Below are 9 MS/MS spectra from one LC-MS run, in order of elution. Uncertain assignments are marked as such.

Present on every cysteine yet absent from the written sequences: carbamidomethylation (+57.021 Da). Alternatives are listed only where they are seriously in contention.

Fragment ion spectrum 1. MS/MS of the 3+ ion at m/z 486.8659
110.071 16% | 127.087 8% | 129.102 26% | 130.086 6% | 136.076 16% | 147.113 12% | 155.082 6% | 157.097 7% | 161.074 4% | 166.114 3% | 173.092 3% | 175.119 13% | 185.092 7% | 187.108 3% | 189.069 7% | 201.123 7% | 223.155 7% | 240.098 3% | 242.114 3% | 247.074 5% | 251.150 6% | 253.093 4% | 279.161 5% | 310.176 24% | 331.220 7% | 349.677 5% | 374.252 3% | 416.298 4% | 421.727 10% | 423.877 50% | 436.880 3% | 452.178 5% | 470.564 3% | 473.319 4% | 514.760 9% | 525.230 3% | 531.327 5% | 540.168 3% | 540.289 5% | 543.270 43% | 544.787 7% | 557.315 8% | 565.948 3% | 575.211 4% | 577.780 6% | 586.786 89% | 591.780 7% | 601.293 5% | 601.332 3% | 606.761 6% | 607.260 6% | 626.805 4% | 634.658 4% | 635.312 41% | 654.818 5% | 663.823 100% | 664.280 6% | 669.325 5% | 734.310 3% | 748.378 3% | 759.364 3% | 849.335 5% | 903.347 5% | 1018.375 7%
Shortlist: no confident match
Precursor neutral mass: 1457.576 Da

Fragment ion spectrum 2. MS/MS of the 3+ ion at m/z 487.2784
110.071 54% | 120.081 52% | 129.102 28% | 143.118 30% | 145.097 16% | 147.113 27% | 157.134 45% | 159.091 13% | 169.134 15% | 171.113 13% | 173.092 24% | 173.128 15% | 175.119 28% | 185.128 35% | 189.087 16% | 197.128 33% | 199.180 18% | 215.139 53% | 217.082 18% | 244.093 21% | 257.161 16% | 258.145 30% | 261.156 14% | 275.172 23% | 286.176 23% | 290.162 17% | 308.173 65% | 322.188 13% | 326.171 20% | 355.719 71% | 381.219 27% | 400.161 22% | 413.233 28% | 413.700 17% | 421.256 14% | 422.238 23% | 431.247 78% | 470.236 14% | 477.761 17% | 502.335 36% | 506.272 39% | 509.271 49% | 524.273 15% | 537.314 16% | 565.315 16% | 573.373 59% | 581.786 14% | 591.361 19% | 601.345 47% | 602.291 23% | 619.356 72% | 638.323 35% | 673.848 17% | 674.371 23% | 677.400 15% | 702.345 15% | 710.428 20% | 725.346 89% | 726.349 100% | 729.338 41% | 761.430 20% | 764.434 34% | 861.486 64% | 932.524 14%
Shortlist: no reliable match
Precursor neutral mass: 1458.813 Da
Several fragments fit a peptide of similar m/z: GIHPTIISESFQK (3+, m/z 486.27): y1 147.113, b2 171.113, y2 275.172, b3 308.173, y3 422.238, b5 506.272, y4 509.271, b6 619.356, y6 725.346

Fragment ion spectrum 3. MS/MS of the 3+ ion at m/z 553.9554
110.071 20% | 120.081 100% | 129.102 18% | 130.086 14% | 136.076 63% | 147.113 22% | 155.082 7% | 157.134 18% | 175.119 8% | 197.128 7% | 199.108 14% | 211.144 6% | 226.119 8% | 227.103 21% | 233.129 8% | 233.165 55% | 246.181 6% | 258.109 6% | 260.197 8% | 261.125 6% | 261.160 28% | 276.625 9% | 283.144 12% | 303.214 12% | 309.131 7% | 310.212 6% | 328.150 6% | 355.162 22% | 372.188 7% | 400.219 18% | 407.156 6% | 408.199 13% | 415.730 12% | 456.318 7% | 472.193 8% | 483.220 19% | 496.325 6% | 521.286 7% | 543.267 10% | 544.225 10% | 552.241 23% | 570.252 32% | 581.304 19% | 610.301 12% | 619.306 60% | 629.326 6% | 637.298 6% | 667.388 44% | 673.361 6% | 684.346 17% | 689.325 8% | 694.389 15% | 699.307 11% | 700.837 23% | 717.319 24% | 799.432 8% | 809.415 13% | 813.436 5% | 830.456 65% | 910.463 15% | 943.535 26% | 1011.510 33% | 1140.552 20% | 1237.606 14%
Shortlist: unidentified
Precursor neutral mass: 1658.844 Da

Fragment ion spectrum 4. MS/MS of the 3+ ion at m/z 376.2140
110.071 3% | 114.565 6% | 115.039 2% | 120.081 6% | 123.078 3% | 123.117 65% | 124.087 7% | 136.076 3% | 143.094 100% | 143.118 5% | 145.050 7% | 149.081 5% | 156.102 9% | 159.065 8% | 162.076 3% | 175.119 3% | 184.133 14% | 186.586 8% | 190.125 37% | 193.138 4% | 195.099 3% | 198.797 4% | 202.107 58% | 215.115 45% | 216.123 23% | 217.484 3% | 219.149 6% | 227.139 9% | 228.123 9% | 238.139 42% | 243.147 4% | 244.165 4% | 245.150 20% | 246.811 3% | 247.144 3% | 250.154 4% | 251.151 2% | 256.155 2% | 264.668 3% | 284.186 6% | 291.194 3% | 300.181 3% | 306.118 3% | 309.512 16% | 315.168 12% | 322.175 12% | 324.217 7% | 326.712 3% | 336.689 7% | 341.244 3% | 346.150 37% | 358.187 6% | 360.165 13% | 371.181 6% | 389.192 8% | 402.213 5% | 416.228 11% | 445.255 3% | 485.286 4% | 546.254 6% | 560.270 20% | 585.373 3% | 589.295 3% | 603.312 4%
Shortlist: no reliable match
Precursor neutral mass: 1125.620 Da

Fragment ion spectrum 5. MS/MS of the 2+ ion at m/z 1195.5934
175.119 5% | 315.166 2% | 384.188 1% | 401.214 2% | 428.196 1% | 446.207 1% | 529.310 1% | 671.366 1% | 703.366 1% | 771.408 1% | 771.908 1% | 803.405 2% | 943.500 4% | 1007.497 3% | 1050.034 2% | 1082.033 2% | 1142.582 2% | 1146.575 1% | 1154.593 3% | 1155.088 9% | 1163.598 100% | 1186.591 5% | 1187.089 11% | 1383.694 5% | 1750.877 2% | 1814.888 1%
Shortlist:
#1 LNSMLPEAERLEPFSM(ox)KPER - probable
Modifications: oxidation on M16
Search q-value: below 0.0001
Precursor neutral mass: 2389.172 Da
Residues the ladder does not order: L1-N2, L5-E7, A8-E9, R10-E12, P13-M16, P18-E19
What each peak is:
ion	m/z
precursor-CH4SO++	1163.598
precursor-NH3++	1187.089
precursor-H2O++	1186.591
b12	1383.694
y1	175.119
y8-CH4SO	943.500
y8	1007.497
y3	401.214
y18++	1082.033
y13++	803.405
y18-CH4SO++	1050.034
b3	315.166
y3-NH3	384.188
y13-CH4SO++ isotope	771.908
y11++	703.366
y4	529.310
y15-NH3	1814.888
y11-CH4SO++	671.366
y13-CH4SO++	771.408
b4	446.207
b4-H2O	428.196

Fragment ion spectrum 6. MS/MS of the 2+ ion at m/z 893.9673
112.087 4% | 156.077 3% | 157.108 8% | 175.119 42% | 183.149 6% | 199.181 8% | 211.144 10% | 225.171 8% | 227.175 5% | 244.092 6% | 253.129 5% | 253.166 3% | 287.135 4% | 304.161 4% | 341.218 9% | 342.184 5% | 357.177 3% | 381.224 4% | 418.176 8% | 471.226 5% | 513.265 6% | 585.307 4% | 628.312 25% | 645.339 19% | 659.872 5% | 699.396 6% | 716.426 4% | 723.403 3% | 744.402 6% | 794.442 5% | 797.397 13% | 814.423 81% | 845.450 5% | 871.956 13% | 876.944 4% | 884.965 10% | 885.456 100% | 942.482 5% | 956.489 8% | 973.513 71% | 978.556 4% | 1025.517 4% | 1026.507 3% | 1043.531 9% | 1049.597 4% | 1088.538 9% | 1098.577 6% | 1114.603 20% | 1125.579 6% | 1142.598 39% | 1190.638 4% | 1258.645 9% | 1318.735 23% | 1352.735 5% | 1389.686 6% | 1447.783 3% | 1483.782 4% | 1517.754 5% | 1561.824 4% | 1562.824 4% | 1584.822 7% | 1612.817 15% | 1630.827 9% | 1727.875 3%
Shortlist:
#1 RIQMGIDQTVPLMER - confident
Modifications: none
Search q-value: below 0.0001
Precursor neutral mass: 1785.920 Da
Residues the ladder does not order: G5-I6, P11-L12
What each peak is:
ion	m/z
precursor-NH3++	885.456
b7	814.423
y8	973.513
y1	175.119
b10	1142.598
y5-NH3	628.312
a10	1114.603
y5	645.339
b14	1612.817
b7-NH3	797.397
internal-PL	211.144
precursor-H2O++	884.965
y14	1630.827
b9	1043.531
y11	1258.645
y9	1088.538
y3-NH3	418.176
y1-H2O	157.108
y8-NH3	956.489
a14	1584.822
b6	699.396
internal-DQ	244.092
y12	1389.686
b9-H2O++	513.265
b10-NH3	1125.579
y6	744.402
internal-PL-CO	183.149
internal-PLM	342.184
b12	1352.735
y7	845.450
internal-PLME	471.226
y13	1517.754
b8	942.482
b3-NH3	381.224
y2-NH3	287.135
b13	1483.782
immonium R-NH3	112.087
b9-H2O	1025.517
y2	304.161
b9-NH3	1026.507
b2-NH3	253.166
internal-IDQ	357.177

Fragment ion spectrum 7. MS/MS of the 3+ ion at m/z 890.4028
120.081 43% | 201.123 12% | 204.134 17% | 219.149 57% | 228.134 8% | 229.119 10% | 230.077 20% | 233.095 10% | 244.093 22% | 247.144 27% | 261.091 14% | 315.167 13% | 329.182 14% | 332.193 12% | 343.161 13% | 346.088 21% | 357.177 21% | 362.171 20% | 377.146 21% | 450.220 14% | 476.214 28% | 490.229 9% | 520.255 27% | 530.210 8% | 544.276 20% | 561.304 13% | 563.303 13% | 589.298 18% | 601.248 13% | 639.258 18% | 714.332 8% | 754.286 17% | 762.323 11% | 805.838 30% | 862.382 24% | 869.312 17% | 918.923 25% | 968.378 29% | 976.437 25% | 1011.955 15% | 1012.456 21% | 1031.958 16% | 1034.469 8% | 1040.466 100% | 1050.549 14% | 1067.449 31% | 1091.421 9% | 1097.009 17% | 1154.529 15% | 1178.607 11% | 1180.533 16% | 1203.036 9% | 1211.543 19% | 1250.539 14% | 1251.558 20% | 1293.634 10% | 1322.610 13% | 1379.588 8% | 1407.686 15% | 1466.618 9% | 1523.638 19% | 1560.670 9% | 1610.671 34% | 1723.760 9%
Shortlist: unidentified
Precursor neutral mass: 2668.187 Da
Several fragments fit a peptide of similar m/z: DDDIAALVVDNGSGMCK (2+, m/z 890.40): b3 346.088, b5 530.210, b6 601.248, y6 639.258, b7 714.332

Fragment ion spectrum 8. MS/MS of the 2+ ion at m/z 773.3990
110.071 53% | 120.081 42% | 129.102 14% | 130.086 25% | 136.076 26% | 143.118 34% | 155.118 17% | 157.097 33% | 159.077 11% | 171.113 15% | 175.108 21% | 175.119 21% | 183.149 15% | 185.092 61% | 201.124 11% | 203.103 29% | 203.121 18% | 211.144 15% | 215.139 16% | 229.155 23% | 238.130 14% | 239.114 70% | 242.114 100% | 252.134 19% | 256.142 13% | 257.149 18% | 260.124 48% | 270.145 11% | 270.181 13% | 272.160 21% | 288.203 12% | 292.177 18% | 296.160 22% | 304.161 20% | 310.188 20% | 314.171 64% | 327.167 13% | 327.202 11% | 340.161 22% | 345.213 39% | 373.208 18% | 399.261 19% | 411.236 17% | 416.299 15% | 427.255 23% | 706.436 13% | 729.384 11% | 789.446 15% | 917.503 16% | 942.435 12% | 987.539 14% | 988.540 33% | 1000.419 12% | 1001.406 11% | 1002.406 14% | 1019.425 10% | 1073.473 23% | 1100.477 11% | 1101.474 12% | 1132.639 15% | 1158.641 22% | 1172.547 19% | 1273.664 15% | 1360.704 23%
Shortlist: not identified
Precursor neutral mass: 1544.783 Da

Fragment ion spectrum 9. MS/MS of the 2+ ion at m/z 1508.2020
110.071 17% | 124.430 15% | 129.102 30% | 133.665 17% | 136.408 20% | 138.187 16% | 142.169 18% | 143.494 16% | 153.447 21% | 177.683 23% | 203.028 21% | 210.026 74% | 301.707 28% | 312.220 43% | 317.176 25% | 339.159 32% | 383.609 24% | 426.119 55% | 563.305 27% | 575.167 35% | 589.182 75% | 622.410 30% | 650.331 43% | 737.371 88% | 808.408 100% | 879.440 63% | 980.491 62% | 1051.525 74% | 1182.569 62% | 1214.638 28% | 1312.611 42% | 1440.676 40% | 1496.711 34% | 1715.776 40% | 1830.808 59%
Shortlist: no peptide assigned
Precursor neutral mass: 3014.389 Da

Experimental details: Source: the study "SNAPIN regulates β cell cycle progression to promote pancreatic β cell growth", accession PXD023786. organism=Mus musculus. Recorded for this sample: strain: Min6; material: pancreatic beta cell line cells; treatment: anti-Flag pull-down; extract: Flag immunoprecipitation eluate. Digestion of the proteins employed trypsin. The measurements used Orbitrap Fusion Lumos as the mass spectrometer and HCD for fragmentation.